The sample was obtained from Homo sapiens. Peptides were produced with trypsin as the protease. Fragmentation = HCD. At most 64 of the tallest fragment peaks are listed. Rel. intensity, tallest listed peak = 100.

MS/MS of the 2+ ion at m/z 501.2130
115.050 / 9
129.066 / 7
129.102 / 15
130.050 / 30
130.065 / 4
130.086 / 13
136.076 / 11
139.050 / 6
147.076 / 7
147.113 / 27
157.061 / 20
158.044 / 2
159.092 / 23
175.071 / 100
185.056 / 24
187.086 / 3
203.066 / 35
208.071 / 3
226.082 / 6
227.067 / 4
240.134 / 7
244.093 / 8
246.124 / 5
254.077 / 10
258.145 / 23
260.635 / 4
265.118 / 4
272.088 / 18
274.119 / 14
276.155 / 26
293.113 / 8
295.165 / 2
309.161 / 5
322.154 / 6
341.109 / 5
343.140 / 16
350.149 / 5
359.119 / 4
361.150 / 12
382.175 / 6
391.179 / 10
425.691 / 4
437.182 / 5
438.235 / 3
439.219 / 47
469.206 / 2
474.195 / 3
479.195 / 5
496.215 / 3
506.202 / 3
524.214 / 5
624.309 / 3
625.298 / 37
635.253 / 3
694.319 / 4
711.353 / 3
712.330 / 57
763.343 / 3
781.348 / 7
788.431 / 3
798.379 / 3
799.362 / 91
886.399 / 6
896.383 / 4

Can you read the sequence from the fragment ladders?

Taking the precursor at m/z 501.2130 with its charge of 2+, we get a neutral mass of 1000.411 Da.

y fragments, read from the C-terminus, starting with one water and one proton (19.018):
y1 147.113: +128.095 = K
y2 276.155: +129.042 = tentatively E
y3 439.219: +163.064 = Y
y4 625.298: +186.079 = W
y5 712.330: +87.032 = S
y6 799.362: +87.032 = S
y7 886.399: +87.037 = S
Last y ion to whole peptide (MH+): 115.02 = D

Together the steps give DSSSWY{129.042}K, with each open stretch written as its mass.

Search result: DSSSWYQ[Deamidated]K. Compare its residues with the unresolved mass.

129.042 Da is Q[Deamidated], whose residues add up to 129.043.
The whole peptide comes to 1000.414 Da, against 1000.411 measured.

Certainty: 99%
What each peak is: {"a(2)": 175.071, "y(6)": 799.362, "y(5)": 712.330, "y(3)": 439.219, "y(4)": 625.298, "b(2)": 203.066, "y(1)": 147.113, "y(2)": 276.155, "b(2)-H2O": 185.056, "immonium W": 159.092, "y(2)-H2O": 258.145, "b(3)-H2O": 272.088, "internal-SSW-H2O": 343.140, "y(1)-H2O": 129.102, "internal-SW": 274.119, "y(1)-NH3": 130.086, "internal-SSW": 361.150, "immonium Y": 136.076, "y(6)-H2O^2+": 391.179, "internal-YQ[Deamidated]": 293.113, "y(6)-H2O": 781.348, "y(7)": 886.399, "internal-WY-CO": 322.154, "internal-WYQ[Deamidated]": 479.195, "internal-SWY": 437.182, "internal-SSWY": 524.214, "internal-SW-CO": 246.124, "internal-WY": 350.149, "b(4)-H2O": 359.119, "internal-YQ[Deamidated]-CO": 265.118, "y(5)-H2O": 694.319}